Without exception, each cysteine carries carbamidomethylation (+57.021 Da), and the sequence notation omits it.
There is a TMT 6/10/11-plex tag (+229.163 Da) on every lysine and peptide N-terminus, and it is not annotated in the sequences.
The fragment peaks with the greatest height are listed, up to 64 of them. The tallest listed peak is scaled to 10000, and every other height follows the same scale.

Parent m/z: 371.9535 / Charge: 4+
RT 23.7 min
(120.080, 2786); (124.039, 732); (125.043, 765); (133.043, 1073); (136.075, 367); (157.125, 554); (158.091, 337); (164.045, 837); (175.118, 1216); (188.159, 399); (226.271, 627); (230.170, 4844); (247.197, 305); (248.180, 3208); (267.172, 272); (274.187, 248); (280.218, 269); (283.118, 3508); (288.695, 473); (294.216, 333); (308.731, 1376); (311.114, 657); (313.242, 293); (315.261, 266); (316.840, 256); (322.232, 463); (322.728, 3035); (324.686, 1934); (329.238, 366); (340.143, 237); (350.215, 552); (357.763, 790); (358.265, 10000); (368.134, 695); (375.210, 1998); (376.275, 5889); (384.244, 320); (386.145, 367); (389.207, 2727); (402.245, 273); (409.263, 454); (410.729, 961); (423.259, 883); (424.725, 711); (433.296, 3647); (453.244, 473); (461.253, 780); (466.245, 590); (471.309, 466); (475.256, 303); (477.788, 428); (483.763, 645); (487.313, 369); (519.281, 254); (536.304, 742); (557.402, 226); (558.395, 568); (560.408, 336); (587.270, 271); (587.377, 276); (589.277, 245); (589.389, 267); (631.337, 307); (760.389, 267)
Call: FRDEATCK
Posterior probability: 99%
Formula: C58[13C]8H107N15[15N]2O19S
Calculated monoisotopic mass: 1483.7859 Da
Explained intensity: 46%
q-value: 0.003
Annotation:
(120.080, 2786) <F immonium>; (124.039, 732) <?>; (125.043, 765) <?>; (133.043, 1073) <C(cam) immonium>; (136.075, 367) <?>; (157.125, 554) <?>; (158.091, 337) <?>; (164.045, 837) <?>; (175.118, 1216) <?>; (188.159, 399) <?>; (226.271, 627) <?>; (230.170, 4844) <intact tag>; (247.197, 305) <?>; (248.180, 3208) <?>; (267.172, 272) <b2^2>; (274.187, 248) <?>; (280.218, 269) <?>; (283.118, 3508) <?>; (288.695, 473) <?>; (294.216, 333) <?>; (308.731, 1376) <?>; (311.114, 657) <?>; (313.242, 293) <?>; (315.261, 266) <?>; (316.840, 256) <?>; (322.232, 463) <?>; (322.728, 3035) <?>; (324.686, 1934) <b3^2>; (329.238, 366) <?>; (340.143, 237) <?>; (350.215, 552) <?>; (357.763, 790) <?>; (358.265, 10000) <y1-18>; (368.134, 695) <?>; (375.210, 1998) <?>; (376.275, 5889) <y1>; (384.244, 320) <?>; (386.145, 367) <?>; (389.207, 2727) <b4^2>; (402.245, 273) <?>; (409.263, 454) <?>; (410.729, 961) <?>; (423.259, 883) <?>; (424.725, 711) <b5^2>; (433.296, 3647) <?>; (453.244, 473) <?>; (461.253, 780) <?>; (466.245, 590) <b6-18^2>; (471.309, 466) <?>; (475.256, 303) <?>; (477.788, 428) <?>; (483.763, 645) <?>; (487.313, 369) <?>; (519.281, 254) <y2-17>; (536.304, 742) <y2>; (557.402, 226) <?>; (558.395, 568) <?>; (560.408, 336) <?>; (587.270, 271) <?>; (587.377, 276) <?>; (589.277, 245) <?>; (589.389, 267) <?>; (631.337, 307) <b3-17>; (760.389, 267) <?>

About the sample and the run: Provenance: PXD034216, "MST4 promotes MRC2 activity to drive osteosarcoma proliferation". Species of origin: Homo sapiens. Conditions of this sample: strain: SaOS-2; material: osteosarcoma cells; tmt mix: MST4 overexpression and empty vector control, three replicates each. Proteins were subjected to digestion with trypsin. The fragmentation method was HCD, and the measurements were made on Orbitrap Fusion.